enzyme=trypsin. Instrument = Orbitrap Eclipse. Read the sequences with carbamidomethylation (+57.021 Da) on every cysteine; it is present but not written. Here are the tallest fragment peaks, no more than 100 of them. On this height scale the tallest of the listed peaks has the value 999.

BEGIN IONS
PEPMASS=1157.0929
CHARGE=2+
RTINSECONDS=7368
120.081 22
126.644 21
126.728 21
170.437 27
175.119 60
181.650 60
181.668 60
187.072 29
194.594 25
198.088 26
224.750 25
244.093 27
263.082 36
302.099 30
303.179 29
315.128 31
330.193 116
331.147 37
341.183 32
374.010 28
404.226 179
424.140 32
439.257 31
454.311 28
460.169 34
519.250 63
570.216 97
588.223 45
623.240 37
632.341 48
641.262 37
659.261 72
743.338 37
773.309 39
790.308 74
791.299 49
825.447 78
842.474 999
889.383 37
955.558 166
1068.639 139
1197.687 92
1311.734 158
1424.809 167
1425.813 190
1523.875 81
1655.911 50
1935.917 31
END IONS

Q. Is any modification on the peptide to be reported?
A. No, nothing to report.

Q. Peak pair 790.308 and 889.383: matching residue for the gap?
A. Difference 99.075, in line with valine (V) (residue mass 99.068).

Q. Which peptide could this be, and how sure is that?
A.
#1 ASGEDAGAMVLNELIPLLDTQR: 99%

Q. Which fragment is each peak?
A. 175.119 is y1; 187.072 is int GE; 198.088 is b3-H2O; 244.093 is int NE; 302.099 is int GED; 303.179 is y2; 315.128 is int DAGA; 404.226 is y3; 439.257 is int PLLD; 460.169 is b5; 519.250 is y4; 570.216 is b7-H2O; 588.223 is b7; 632.341 is y5; 641.262 is b8-H2O; 659.261 is b8; 790.308 is b9; 825.447 is y7-NH3; 842.474 is y7; 889.383 is b10; 955.558 is y8; 1068.639 is y9; 1197.687 is y10; 1311.734 is y11; 1424.809 is y12; 1425.813 is y12 iso1; 1523.875 is y13

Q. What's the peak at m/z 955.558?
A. The peak at m/z 955.558 is y8: the last 8 residues (IPLLDTQR), charge 1+.

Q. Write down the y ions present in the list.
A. y1, y2, y3, y4, y5, y7, y8, y9, y10, y11, y12 and y13.

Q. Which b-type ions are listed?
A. b5, b7, b8, b9 and b10.

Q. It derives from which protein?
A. Acyl-CoA:diacylglycerol acyltransferase (Rv0774c, I6Y8R4), residues 152 to 173.